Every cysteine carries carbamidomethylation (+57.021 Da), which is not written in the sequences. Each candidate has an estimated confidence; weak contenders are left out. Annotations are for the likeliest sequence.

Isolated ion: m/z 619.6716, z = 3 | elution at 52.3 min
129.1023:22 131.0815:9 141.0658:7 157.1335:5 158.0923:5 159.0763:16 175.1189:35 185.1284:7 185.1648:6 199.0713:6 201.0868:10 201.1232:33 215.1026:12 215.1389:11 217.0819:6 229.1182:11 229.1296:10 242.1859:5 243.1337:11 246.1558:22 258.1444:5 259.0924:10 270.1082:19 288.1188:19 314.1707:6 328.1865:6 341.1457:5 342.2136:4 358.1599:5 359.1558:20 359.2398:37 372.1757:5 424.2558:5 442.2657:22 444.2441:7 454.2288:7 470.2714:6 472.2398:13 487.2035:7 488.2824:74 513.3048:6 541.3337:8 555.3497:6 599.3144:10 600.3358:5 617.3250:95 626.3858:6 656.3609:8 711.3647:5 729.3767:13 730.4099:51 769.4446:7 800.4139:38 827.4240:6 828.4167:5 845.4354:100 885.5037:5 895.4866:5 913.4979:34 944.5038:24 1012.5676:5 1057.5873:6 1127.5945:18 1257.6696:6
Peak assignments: 175.1189 is y1+; 246.1558 is y2+; 359.2398 is y3+; 488.2824 is y4+; 617.3250 is y5+; 730.4099 is y6+; 845.4354 is y7+; 944.5038 is y8+; 1057.5873 is y9+; 1257.6696 is y11+; 159.0763 is b2+; 288.1188 is b3+; 359.1558 is b4+; 472.2398 is b5+; 600.3358 is b6+; 729.3767 is b7+; 800.4139 is b8+; 913.4979 is b9+; 1012.5676 is b10+; 1127.5945 is b11+; 158.0923 is y1-NH3+; 229.1296 is y2-NH3+; 342.2136 is y3-NH3+; 470.2714 is y4-H2O+; 599.3144 is y5-H2O+; 827.4240 is y7-H2O+; 828.4167 is y7-NH3+; 141.0658 is b2-H2O+; 270.1082 is b3-H2O+; 341.1457 is b4-H2O+; 454.2288 is b5-H2O+; 711.3647 is b7-H2O+; 895.4866 is b9-H2O+; 131.0815 is a2+; 444.2441 is a5+; 885.5037 is a9+; 157.1335 is int. AL-CO; 185.1284 is int. AL; 199.0713 is int. SE-H2O; 201.0868 is int. EA; 201.1232 is int. DL-CO; 215.1026 is int. VD; 215.1389 is int. LE-CO; 217.0819 is int. SE; 229.1182 is int. DL; 242.1859 is int. LK; 243.1337 is int. LE; 258.1444 is int. KE; 259.0924 is int. EE; 314.1707 is int. EAL; 328.1865 is int. LVD; 358.1599 is int. DLE; 372.1757 is int. LEE; 442.2657 is int. EALK; 487.2035 is int. DLEE
Peptide call: ASEALKEALVDLEEIAR
Confidence: 99%
Also possible: none close
Formula: C80H137N21O29
Calculated monoisotopic mass: 1855.9891 Da
Precursor error: +2.1 ppm
Taxon: Aliivibrio salmonicida
Stretches of unproven order: A1-S2

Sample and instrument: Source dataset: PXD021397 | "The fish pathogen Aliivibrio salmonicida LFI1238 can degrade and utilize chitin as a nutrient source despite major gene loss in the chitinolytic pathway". The sample material stems from Aliivibrio salmonicida LFI1238. Experimental condition: strain: LFI1238; medium: minimal medium with 1% beta-chitin as sole carbon source; time: mid-exponential phase. Enzyme: trypsin. Precursors were fragmented using HCD; instrument: Q Exactive.